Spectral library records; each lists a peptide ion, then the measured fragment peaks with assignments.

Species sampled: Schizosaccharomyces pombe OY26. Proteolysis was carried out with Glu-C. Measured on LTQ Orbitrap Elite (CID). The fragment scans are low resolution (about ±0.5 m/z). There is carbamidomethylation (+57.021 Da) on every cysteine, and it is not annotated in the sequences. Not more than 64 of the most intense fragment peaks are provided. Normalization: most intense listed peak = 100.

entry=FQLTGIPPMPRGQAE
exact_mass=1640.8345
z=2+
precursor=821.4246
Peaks
276.10  2,
344.14  1,
365.14  2,
383.15  2,
401.11  3,
419.19  1,
468.25  5,
469.25  1,
490.41  1,
491.72  2,
496.27  5,
497.28  1,
518.39  1,
525.39  1,
529.28  2,
530.24  1,
532.44  1,
547.28  3 b5,
557.23  1,
589.41  1,
598.44  1,
615.31  3,
625.32  3,
632.39  5 a6,
633.38  1,
642.37  10 b6-H2O,
643.35  10,
644.39  3,
646.16  1,
656.29  6,
657.31  9 y6,
658.32  2 y6 isotope,
660.37  13 b6,
661.36  4 b6 isotope,
674.28  4,
748.26  2,
885.38  2 y8,
886.37  1 y8 isotope,
965.42  1,
982.49  100 y9,
983.45  37 y9 isotope,
985.48  4 b9,
986.72  1,
1152.54  3 y11,
1153.80  2,
1253.61  2,
1366.70  1
Certainty: almost certain, 99%

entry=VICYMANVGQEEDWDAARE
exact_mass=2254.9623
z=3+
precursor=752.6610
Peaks
304.08  14 y2,
375.33  12,
446.20  11 y4,
540.22  7,
561.21  26 y5,
583.47  12,
599.55  10,
600.54  7,
610.62  7,
625.44  10,
644.71  10,
653.61  17,
659.27  7,
667.37  10 b5,
698.14  11,
703.08  14 y12²⁺,
704.21  20,
711.62  10,
713.07  12,
718.39  8,
720.84  10,
722.27  12,
795.67  12,
801.46  7,
802.55  7,
808.83  8,
809.96  8,
833.25  11,
833.94  12,
835.05  18,
836.27  22,
848.81  8 b14²⁺,
852.25  13 b7,
853.60  9,
854.88  8,
860.37  14,
861.43  13,
862.33  20 y7,
863.52  15,
870.17  7,
884.92  11,
898.37  8,
899.34  7,
915.49  16,
916.55  12,
927.68  7,
934.34  16 b8-NH3,
940.99  7,
941.97  16,
942.70  16 y16²⁺,
951.43  20 b8,
952.50  10 b8 isotope,
969.54  7,
977.36  43 b17²⁺,
986.68  10,
991.36  10 y8,
998.91  15,
1022.91  7 y17²⁺,
1041.65  19,
1042.48  7,
1046.79  8,
1054.86  27 b18²⁺,
1055.53  100,
1087.58  10
Certainty: almost certain, 99%

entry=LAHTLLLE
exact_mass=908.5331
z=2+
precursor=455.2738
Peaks
130.07  3 y1-H2O,
147.96  37 y1,
148.93  2,
187.24  2,
199.11  2,
215.01  2,
227.25  3,
243.31  2,
261.10  31 y2,
262.03  3,
302.64  1,
311.26  2,
322.22  2,
325.28  4,
345.36  1,
350.18  1,
358.70  3,
359.38  4,
367.85  28,
372.88  1,
374.22  3 y3,
375.20  1,
381.77  11 b7²⁺,
382.52  1,
383.36  1,
389.68  1,
410.98  2,
419.34  3,
423.37  7 b4,
424.30  1 b4 isotope,
427.30  2,
487.28  2,
498.56  1,
508.32  2,
517.36  1,
518.33  3 b5-H2O,
524.05  2,
524.82  1,
531.10  2,
536.32  11 b5,
537.34  3 b5 isotope,
548.44  3,
551.90  2,
557.47  1,
564.19  1,
586.98  2,
604.51  1,
605.60  1,
621.56  1,
631.41  8 b6-H2O,
632.43  3 b6-H2O isotope,
649.39  70 b6,
650.38  21 b6 isotope,
677.43  2,
734.50  2 a7,
744.52  14 b7-H2O,
745.49  6,
760.48  2,
761.72  3,
762.49  100 b7,
763.50  36 b7 isotope,
764.35  1,
778.45  6 y7-H2O,
779.43  1 y7-H2O isotope
Certainty: almost certain, 99%